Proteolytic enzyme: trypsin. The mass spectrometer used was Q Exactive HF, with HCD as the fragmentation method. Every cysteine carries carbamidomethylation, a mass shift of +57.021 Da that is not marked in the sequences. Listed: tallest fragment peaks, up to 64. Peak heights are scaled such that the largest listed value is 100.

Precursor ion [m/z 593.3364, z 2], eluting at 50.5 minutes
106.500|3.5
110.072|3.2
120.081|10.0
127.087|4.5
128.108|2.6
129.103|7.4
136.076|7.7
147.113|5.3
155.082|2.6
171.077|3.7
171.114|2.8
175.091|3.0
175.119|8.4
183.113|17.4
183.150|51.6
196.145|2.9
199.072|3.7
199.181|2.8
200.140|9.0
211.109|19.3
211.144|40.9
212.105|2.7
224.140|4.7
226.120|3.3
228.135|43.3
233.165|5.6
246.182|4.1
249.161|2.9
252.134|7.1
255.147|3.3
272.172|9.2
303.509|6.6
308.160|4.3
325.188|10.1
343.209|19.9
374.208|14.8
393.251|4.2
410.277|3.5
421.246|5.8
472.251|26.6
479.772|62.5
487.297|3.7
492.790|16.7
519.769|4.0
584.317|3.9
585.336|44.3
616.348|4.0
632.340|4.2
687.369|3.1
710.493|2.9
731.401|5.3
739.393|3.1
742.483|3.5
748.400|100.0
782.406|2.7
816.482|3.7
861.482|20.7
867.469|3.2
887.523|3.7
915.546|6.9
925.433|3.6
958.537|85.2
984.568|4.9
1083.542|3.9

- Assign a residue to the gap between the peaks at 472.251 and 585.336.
  The gap is 113.085, which matches leucine or isoleucine (L/I), residue mass 113.084.

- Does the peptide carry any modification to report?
  No.

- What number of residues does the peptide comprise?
  Residue count: 10.

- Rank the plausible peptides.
  LNPLYLEAPR (0.99)

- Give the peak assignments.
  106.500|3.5 ?
110.072|3.2 ?
120.081|10.0 ?
127.087|4.5 ?
128.108|2.6 ?
129.103|7.4 ?
136.076|7.7 imm. Y
147.113|5.3 ?
155.082|2.6 ?
171.077|3.7 ?
171.114|2.8 ?
175.091|3.0 ?
175.119|8.4 y1
183.113|17.4 ?
183.150|51.6 int. PL-CO
196.145|2.9 ?
199.072|3.7 ?
199.181|2.8 ?
200.140|9.0 a2
211.109|19.3 b2-NH3
211.144|40.9 int. PL
212.105|2.7 int. NP
224.140|4.7 ?
226.120|3.3 ?
228.135|43.3 b2
233.165|5.6 ?
246.182|4.1 ?
249.161|2.9 ?
252.134|7.1 ?
255.147|3.3 y2-NH3
272.172|9.2 y2
303.509|6.6 ?
308.160|4.3 b3-NH3
325.188|10.1 b3
343.209|19.9 y3
374.208|14.8 int. PLY
393.251|4.2 ?
410.277|3.5 ?
421.246|5.8 b4-NH3
472.251|26.6 y4
479.772|62.5 y8++
487.297|3.7 ?
492.790|16.7 ?
519.769|4.0 ?
584.317|3.9 ?
585.336|44.3 y5
616.348|4.0 ?
632.340|4.2 ?
687.369|3.1 int. PLYLEA
710.493|2.9 ?
731.401|5.3 ?
739.393|3.1 ?
742.483|3.5 ?
748.400|100.0 y6
782.406|2.7 ?
816.482|3.7 ?
861.482|20.7 y7
867.469|3.2 ?
887.523|3.7 ?
915.546|6.9 ?
925.433|3.6 ?
958.537|85.2 y8
984.568|4.9 ?
1083.542|3.9 ?